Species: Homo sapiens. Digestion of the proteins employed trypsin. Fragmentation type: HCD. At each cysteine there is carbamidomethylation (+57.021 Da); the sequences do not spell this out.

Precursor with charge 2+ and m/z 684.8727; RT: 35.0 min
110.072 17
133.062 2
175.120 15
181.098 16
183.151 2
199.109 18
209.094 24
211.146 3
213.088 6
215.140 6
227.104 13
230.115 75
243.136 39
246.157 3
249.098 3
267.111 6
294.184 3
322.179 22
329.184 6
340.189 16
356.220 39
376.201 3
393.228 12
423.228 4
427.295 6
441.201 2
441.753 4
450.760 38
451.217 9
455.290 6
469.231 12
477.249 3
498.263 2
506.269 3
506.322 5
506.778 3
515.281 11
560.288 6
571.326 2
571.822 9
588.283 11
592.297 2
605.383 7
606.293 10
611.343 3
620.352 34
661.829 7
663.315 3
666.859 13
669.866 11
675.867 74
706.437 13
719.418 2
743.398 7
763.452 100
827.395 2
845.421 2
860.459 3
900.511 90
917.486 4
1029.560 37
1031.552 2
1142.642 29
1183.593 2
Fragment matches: 175.120 [y1]; 246.157 [y2]; 393.228 [y3]; 605.383 [y5]; 706.437 [y6]; 763.452 [y7]; 900.511 [y8]; 450.760 [y8²⁺]; 1029.560 [y9]; 515.281 [y9²⁺]; 1142.642 [y10]; 571.822 [y10²⁺]; 620.352 [y11²⁺]; 227.104 [b2]; 340.189 [b3]; 469.231 [b4]; 606.293 [b5]; 663.315 [b6]; 376.201 [y3-NH3]; 441.753 [y8-H2O²⁺]; 611.343 [y11-H2O²⁺]; 209.094 [b2-H2O]; 322.179 [b3-H2O]; 588.283 [b5-H2O]; 845.421 [b8-H2O]; 199.109 [a2]; 675.867 [prec-H2O²⁺]; 183.151 [internal-PL-CO]; 211.146 [internal-PL]; 215.140 [internal-LE-CO]; 243.136 [internal-LE]; 249.098 [internal-EH-H2O]; 267.111 [internal-EH]; 477.249 [internal-PLEH]; 110.072 [Imm-H]
Proposed peptides:
1. [+42.0106]-SPLEHGTVLFAR, 99%
Modifications: acetylation on the N-terminus
Molecular formula: C62H97N17O18
Theoretical neutral mass: 1367.7197 Da
Matched intensity: 73%
From protein: Neuroglobin (NGB, Q9NPG2)
Position in protein: 19-30
Observed mass: 1367.731 Da
Stretches of unproven order: V8-L9